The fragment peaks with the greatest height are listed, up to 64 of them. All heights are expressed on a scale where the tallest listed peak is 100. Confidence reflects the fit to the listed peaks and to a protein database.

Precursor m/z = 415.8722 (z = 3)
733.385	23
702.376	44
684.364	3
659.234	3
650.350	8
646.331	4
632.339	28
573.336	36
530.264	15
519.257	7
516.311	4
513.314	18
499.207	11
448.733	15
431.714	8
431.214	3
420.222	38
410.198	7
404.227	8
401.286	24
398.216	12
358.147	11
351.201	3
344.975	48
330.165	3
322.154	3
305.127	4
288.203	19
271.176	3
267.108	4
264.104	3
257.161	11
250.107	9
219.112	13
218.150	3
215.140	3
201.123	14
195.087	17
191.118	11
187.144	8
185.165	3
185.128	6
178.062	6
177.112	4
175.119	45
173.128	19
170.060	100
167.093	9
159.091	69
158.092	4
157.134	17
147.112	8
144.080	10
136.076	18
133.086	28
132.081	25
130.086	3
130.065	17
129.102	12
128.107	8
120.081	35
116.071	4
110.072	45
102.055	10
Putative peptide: WYGHEGDILR [almost certain, 99%]
Chemical formula: C57H80N16O16
Error: +0.8 ppm
Matched intensity: 40%
Order not shown by the fragments: none
Annotation: 175.12 y(1), 288.20 y(2), 401.29 y(3), 516.31 y(4), 573.34 y(5), 702.38 y(6), 420.22 y(7)^2, 448.73 y(8)^2, 530.26 y(9)^2, 158.09 y(1)-NH3, 271.18 y(2)-NH3, 684.36 y(6)-H2O, 322.15 a(2), 410.20 prec-NH3^3, 102.06 immonium E, 110.07 immonium H, 136.08 immonium Y, 159.09 immonium W

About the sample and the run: The protease used was trypsin. Fragment spectra were generated by HCD and measured on Q Exactive HF.